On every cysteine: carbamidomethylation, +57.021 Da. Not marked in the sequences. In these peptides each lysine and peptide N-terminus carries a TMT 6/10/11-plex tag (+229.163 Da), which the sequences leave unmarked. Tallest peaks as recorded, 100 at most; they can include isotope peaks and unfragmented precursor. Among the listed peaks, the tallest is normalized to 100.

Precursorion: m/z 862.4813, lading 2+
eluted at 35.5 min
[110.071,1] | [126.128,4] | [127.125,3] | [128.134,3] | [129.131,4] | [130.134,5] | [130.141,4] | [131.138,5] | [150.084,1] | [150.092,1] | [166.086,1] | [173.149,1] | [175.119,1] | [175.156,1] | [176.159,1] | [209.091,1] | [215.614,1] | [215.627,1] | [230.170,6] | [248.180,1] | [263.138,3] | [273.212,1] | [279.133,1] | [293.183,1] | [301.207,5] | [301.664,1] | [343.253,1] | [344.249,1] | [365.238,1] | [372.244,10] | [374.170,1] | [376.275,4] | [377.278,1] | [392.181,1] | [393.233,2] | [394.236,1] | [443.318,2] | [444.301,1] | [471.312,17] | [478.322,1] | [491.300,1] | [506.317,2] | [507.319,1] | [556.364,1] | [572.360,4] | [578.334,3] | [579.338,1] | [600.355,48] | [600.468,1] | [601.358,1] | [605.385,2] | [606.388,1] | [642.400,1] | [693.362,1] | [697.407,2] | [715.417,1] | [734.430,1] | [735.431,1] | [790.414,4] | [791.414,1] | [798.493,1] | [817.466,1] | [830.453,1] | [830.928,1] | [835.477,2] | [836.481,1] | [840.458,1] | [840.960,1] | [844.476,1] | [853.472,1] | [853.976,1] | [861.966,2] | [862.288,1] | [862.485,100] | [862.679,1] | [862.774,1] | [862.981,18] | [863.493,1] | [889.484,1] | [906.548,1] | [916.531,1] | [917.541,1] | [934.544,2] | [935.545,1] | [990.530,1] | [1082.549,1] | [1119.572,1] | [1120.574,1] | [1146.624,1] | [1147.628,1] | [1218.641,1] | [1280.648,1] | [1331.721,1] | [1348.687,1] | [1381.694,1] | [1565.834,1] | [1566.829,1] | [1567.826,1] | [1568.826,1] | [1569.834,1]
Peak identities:
126.128 reporter ion
127.125 reporter ion
128.134 reporter ion
129.131 reporter ion
130.134 reporter ion
130.141 reporter ion
131.138 reporter ion
230.170 tag ion
365.238 a1+
376.275 y1+
377.278 y1+ isotope
393.233 b1+
394.236 b1+ isotope
478.322 a2+
491.300 y2+
506.317 b2+
507.319 b2+ isotope
578.334 y3+
579.338 y3+ isotope
605.385 b3+
606.388 b3+ isotope
693.362 y4+
734.430 b4+
735.431 b4+ isotope
790.414 y5+
791.414 y5+ isotope
817.466 b5-H2O+
835.477 b5+
836.481 b5+ isotope
853.472 precursor-H2O++
853.976 precursor-H2O++ isotope
862.485 precursor++
862.981 precursor++ isotope
889.484 y6+
906.548 a6+
916.531 b6-H2O+
917.541 b6-H2O+ isotope
934.544 b6+
935.545 b6+ isotope
990.530 y7+
1119.572 y8+
1120.574 y8+ isotope
1146.624 b8+
1147.628 b8+ isotope
1218.641 y9+
1331.721 y10+
1348.687 b10+
Possible sequences:
1. YLVETVPN[+0.9840]SDK - very strong
Chemical formula: C72[13C]8H128N14[15N]2O25; Calculated monoisotopic mass: 1722.9446 Da; Mass error: +2.0 ppm; Intensity explained: 62%; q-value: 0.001; Protein: 2-isopropylmalate synthase (leuA, A0A6P1ZK87); Position in protein: 186-196; Order taken from the database: none

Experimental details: Origin (species): Oceanidesulfovibrio marinus. Recorded for this sample: run type: fraction series; strain: CS1; material: cells. Protease used: trypsin. MS2 spectra: HCD, acquired on Q Exactive Plus.